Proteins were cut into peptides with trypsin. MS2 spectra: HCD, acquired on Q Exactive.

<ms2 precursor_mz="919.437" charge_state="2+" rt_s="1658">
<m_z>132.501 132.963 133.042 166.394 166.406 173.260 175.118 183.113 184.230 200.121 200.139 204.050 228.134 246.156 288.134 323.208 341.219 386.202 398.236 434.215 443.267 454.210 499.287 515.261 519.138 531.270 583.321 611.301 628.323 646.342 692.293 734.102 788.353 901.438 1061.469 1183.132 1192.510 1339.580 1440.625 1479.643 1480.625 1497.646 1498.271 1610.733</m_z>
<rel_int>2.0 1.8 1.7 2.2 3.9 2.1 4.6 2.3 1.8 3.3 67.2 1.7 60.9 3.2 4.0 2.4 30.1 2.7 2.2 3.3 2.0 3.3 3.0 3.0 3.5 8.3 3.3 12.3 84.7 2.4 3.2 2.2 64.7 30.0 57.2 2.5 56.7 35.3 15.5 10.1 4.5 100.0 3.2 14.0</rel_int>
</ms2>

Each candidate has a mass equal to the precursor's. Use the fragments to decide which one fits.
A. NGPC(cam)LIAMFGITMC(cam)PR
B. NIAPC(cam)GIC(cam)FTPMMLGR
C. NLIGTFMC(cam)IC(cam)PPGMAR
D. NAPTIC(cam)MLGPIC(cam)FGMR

Pick C, NLIGTFMC(cam)IC(cam)PPGMAR.

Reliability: 99%
Marked peaks:
1497.646 → y13
628.323 → y6
200.139 → a2
788.353 → y7
228.134 → b2
1061.469 → y9
1192.510 → y10
1339.580 → y11
341.219 → b3
901.438 → y8
1440.625 → y12
1610.733 → y14
611.301 → y6-NH3
1479.643 → y13-H2O
531.270 → y5
175.118 → y1
1480.625 → y13-NH3
454.210 → PPGMA internal
434.215 → y4
246.156 → y2
499.287 → b5
323.208 → b3-H2O
398.236 → b4
133.042 → immonium C(cam)